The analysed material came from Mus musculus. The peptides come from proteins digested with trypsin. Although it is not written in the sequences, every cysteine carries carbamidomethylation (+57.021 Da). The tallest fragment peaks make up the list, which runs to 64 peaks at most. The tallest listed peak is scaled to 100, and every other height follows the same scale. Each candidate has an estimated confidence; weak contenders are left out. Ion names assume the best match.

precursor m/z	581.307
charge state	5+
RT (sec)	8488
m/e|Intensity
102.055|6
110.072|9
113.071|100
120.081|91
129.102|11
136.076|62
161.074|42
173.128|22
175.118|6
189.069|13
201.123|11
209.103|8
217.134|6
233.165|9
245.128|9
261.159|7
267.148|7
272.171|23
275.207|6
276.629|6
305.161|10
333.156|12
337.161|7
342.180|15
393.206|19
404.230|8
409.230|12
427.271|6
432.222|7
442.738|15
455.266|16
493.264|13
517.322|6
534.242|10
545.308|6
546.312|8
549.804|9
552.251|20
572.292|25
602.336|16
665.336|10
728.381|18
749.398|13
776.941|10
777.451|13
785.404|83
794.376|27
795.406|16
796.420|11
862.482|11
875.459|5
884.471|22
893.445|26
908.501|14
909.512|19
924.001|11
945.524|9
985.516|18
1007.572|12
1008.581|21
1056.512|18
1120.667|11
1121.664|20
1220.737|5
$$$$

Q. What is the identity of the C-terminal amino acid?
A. Arginine (R)

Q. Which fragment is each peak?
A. y1 +R 175.118, y2 +P 272.171, y3 +H 409.230, y4 +Y 572.292, y6 +GV 728.381, y7 +G 785.404, y7^2 393.206, y8 +V 884.471, y8^2 442.738, y9 +T 985.516, y9^2 493.264, y10^2 +L 549.804, y16^2 924.001, b2 +AH 209.103, b3 +Q 337.161, b5 +NT 552.251, b5^2 276.629, b6 +L 665.336, b7 +E 794.376, b8 +V 893.445, b9 +Y 1056.512, b5-18 534.242, int TV-28 173.128, int TV 201.123, int PF-28 217.134, int FL-28 233.165, int PF 245.128, int FL 261.159, int PPF 342.180, int PPFL 455.266, int PPFLF 602.336, int PPFLFF 749.398, immonium E 102.055, immonium H 110.072, immonium F 120.081, immonium Y 136.076

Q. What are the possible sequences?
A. AHQNTLEVYPPFLFFLTVGGVYHPR
ID confidence: 99%
Competing matches: none

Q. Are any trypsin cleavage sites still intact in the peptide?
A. Zero.

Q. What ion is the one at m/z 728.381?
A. The peak at m/z 728.381 belongs to y6, i.e. the last 6 residues (GVYHPR), charge 1+.

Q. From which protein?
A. Glutathione S-transferase 3, mitochondrial (Mgst3, Q9CPU4), residues 60 to 84.